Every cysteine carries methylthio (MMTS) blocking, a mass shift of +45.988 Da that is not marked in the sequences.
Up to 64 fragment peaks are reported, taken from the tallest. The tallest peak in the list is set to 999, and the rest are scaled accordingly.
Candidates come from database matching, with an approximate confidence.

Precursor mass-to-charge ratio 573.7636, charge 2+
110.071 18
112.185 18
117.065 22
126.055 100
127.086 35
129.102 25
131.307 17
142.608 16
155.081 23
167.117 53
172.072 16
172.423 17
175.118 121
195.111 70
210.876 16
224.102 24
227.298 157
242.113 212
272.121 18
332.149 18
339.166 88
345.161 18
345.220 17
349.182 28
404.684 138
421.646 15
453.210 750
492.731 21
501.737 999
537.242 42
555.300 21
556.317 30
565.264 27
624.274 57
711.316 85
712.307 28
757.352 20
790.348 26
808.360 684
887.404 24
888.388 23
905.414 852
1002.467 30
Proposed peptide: SGPPPSSGMSSR [confident]
PTMs: none | Calculated mass: 1145.5135 Da | Intensity explained: 86% | Backbone bonds with an ion: 7 of 11 | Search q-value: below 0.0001 | Protein: RNA-binding protein 12 (RBM12, Q9NTZ6) | Organism: Homo sapiens
Matched peaks:
117.065,a2
127.086,int(GP-CO)
155.081,int(GP)
167.117,int(PP-CO)
175.118,y1
195.111,int(PP)
224.102,b3-H2O
242.113,b3
272.121,int(PSS)
339.166,b4
349.182,y3
404.684,y8²⁺
453.210,y9²⁺
492.731,y10-H2O²⁺
501.737,y10²⁺
537.242,y5
624.274,y6
790.348,y8-H2O
808.360,y8
887.404,y9-H2O
888.388,y9-NH3
905.414,y9
1002.467,y10

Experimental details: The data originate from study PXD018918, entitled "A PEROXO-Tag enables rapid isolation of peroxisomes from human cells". Material from Homo sapiens was analysed. The study introduces a peroxisome-targeted 3XHA epitope tag (PEROXO-Tag) and an anti-HA immunoprecipitation workflow for rapid isolation of peroxisomes from HEK293T cells, characterised by proteomics. Sample details: strain: HEK293T; material: whole-cell lysate; extract: none (whole-cell digest); pool: Control-PEROXO and HA-PEROXO cells combined, high pH fractionated. Proteins were subjected to digestion with trypsin. Instrument of acquisition: Q Exactive HF-X.